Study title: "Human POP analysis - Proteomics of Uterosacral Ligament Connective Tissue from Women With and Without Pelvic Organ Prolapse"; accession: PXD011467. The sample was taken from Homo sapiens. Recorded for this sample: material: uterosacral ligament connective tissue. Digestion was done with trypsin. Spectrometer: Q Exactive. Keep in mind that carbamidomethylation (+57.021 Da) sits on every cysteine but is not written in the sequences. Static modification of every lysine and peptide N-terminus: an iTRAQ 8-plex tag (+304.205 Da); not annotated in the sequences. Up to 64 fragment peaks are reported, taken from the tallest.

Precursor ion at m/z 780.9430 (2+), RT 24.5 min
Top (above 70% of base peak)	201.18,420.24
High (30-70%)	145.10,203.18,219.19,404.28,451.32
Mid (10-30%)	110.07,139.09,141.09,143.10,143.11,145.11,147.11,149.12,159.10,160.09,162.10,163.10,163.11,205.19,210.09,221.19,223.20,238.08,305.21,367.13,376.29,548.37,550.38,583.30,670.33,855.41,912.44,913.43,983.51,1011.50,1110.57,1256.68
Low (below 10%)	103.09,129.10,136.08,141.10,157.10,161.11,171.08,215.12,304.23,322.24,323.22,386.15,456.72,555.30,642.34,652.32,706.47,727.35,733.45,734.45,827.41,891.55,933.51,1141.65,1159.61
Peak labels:
  451.32 y(1) +K
  550.38 y(2) +V
  706.47 y(4) +GV
  891.55 y(6) +GQ
  1141.65 y(8) +YS
  420.24 b(1) +D
  583.30 b(2) +Y
  670.33 b(3) +S
  727.35 b(4) +G
  855.41 b(5) +Q
  912.44 b(6) +G
  1011.50 b(7) +V
  1110.57 b(8) +V
  652.32 b(3)-H2O
  555.30 a(2)
  642.34 a(3)
  983.51 a(7)
  136.08 imm(Y)
  305.21 intact tag
Interpretation: DYSGQGVVK
Assignment confidence: high
Could also be: nothing close
Mods: only the fixed ones | Calculated mass: 1559.8769 Da | Backbone bonds with an ion: 8 of 8 | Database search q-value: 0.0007 | Protein match: WD repeat-containing protein 1 (WDR1, O75083) | Protein's organism: Homo sapiens | Measured neutral mass: 1559.871 Da | Order not fixed by the main ion series: none